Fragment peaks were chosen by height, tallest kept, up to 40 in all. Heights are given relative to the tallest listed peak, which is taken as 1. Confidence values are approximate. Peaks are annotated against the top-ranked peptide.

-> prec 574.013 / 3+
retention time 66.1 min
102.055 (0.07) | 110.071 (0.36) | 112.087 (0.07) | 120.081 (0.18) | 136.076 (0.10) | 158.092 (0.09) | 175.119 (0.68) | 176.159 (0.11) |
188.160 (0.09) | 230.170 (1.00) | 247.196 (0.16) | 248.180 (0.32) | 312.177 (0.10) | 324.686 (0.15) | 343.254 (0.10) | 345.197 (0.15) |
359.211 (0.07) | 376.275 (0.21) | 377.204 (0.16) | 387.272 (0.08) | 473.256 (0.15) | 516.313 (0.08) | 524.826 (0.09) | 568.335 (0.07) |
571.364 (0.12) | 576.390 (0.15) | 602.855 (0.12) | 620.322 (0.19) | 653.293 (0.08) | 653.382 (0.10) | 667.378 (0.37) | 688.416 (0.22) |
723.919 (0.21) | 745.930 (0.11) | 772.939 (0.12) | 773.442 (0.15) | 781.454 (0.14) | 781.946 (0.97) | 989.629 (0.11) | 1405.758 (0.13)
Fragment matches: 175.119 [y1 +R], 387.272 [y3 +LV], 516.313 [y4 +E], 688.416 [y9²⁺], 345.197 [b1 +[TMT6plex]-D], 473.256 [b2 +Q], 620.322 [b3 +F], 602.855 [b6²⁺ +INK[TMT6plex]], 667.378 [b7²⁺ +E], 723.919 [b8²⁺ +L], 158.092 [y1-NH3], 568.335 [prec-NH3³⁺], 102.055 [Imm-E], 112.087 [Imm-R-NH3], 120.081 [Imm-F], 230.170 [cleaved tag]
Plausible peptides: {"[TMT6plex]-DQFINK[TMT6plex]ELVR": "confident"}
PTMs: a TMT 6/10/11-plex tag on the N-terminus and a TMT 6/10/11-plex tag on K6 | Molecular formula: C72[13C]8H132N18[15N]2O21 | Calculated mass: 1719.0085 Da | Cleavages seen: 7 of 9 | Neutral mass: 1719.017 Da

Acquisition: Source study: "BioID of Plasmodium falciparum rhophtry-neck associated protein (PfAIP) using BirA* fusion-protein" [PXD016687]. Taxonomy: Plasmodium falciparum. The protease used was trypsin.